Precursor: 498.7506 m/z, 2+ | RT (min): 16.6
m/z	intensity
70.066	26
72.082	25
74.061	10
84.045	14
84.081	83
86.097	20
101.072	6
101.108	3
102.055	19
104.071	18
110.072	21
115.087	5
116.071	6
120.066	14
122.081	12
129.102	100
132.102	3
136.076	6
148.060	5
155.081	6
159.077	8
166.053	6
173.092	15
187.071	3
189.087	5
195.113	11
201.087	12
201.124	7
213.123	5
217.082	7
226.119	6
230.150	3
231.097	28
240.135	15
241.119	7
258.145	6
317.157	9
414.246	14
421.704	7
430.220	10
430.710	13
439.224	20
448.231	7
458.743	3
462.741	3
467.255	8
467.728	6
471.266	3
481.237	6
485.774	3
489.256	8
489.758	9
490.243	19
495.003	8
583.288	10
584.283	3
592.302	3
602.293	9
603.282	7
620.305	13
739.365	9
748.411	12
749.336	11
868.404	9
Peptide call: KEFNTKET - strong, 90%
Mods: none
Calculated monoisotopic mass: 995.4924 Da
Bond coverage: 5 of 7
Protein: Zinc finger protein 638 (ZNF638, Q14966)
Residues: 1313-1320
Neutral mass: 995.487 Da
Order not fixed by the main ion series: N4-T5, K6-E7
Annotation: 74.061 (imm(T)), 84.045 (imm(E-H2O)), 84.081 (imm(K-NH3)), 101.108 (a1), 102.055 (y1-H2O), 120.066 (y1), 230.150 (a2), 231.097 (y2-H2O), 240.135 (b2-H2O), 241.119 (b2-NH3), 258.145 (b2), 430.220 (b7-H2O²⁺), 430.710 (b7-NH3²⁺), 439.224 (b7²⁺), 490.243 (p-NH3²⁺), 592.302 (y5), 602.293 (b5-H2O), 603.282 (b5-NH3), 620.305 (b5), 739.365 (y6), 868.404 (y7)

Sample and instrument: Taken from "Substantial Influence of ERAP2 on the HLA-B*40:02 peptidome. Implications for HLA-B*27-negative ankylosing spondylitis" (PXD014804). Biological source: Homo sapiens. The sample: strain: HMy2.C1R transfected with HLA-B*40:02; material: B lymphoblastoid cells; extract: HLA class I-bound peptides (W6/32 immunoaffinity, acid elution). No digest: the peptides were measured without adding a protease. Instrument used: Q Exactive. Fragmentation used: HCD.